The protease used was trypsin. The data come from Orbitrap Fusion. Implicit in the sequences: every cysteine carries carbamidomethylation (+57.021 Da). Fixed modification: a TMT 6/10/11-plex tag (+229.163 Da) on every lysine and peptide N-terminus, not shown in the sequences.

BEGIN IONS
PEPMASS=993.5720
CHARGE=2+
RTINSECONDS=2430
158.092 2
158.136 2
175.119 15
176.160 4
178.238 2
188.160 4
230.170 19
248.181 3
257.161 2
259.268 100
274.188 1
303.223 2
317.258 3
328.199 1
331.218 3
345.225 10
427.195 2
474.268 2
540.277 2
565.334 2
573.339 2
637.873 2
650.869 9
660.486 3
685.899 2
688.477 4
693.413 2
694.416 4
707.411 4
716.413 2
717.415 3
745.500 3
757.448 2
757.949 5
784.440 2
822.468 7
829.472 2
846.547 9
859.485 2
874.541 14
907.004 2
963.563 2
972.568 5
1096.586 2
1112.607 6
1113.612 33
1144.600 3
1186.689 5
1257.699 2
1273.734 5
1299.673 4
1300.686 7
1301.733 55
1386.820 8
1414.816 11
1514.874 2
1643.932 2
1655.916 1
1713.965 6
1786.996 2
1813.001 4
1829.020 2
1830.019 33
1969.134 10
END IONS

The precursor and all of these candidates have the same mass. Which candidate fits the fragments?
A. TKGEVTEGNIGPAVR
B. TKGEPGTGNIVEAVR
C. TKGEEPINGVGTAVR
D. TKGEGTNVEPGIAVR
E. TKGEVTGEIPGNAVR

TKGEPGTGNIVEAVR (B). Matched b and y fragment ions: 9 for A, 14 for B, 9 for C, 9 for D and 9 for E.

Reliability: very high, 99%
Peak assignments: y1-NH3 = 158.092 | y1 = 175.119 | tag ion = 230.170 | y2-NH3 = 257.161 | y2 = 274.188 | a1 = 303.223 | y3-NH3 = 328.199 | b1 = 331.218 | y3 = 345.225 | y4 = 474.268 | b7(2+) = 565.334 | y5 = 573.339 | b9(2+) = 650.869 | a2 = 660.486 | b2 = 688.477 | b10(2+) = 707.411 | b3 = 745.500 | a4 = 846.547 | b4 = 874.541 | y11 = 1112.607 | b8 = 1186.689